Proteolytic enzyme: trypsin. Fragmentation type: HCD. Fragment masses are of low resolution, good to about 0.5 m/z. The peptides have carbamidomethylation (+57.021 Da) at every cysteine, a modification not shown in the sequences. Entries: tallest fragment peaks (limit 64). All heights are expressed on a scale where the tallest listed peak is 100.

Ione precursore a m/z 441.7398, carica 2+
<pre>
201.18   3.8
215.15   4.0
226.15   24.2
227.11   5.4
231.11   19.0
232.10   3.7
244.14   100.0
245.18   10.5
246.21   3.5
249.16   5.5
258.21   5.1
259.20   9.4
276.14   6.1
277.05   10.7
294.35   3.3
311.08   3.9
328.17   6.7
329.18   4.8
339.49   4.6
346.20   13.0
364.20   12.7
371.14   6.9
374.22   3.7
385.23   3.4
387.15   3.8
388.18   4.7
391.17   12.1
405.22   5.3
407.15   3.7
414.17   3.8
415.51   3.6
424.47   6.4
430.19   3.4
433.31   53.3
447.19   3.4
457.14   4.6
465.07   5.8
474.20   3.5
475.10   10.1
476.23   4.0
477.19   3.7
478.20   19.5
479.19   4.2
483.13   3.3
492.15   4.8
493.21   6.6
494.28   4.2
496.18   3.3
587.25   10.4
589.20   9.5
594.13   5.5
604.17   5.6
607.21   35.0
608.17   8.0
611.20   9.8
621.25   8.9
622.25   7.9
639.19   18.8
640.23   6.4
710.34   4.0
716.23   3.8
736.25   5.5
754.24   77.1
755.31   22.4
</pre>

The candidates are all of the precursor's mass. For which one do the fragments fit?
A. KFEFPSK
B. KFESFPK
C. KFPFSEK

Result: B, KFESFPK. Matched b and y ions by option: 7 for A, 11 for B and 4 for C.

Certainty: 0.99
Peak labels:
y2-H2O	226.15
y2	244.14
b2-NH3	259.20
b2	276.14
b3-H2O	387.15
b3-NH3	388.18
y3	391.17
b3	405.22
b4-H2O	474.20
b4-NH3	475.10
b4-NH3 iso1	476.23
y4	478.20
y4 iso1	479.19
b4	492.15
y5-H2O	589.20
y5	607.21
y5 iso1	608.17
a5	611.20
b5-H2O	621.25
b5	639.19
b5 iso1	640.23
y6	754.24
y6 iso1	755.31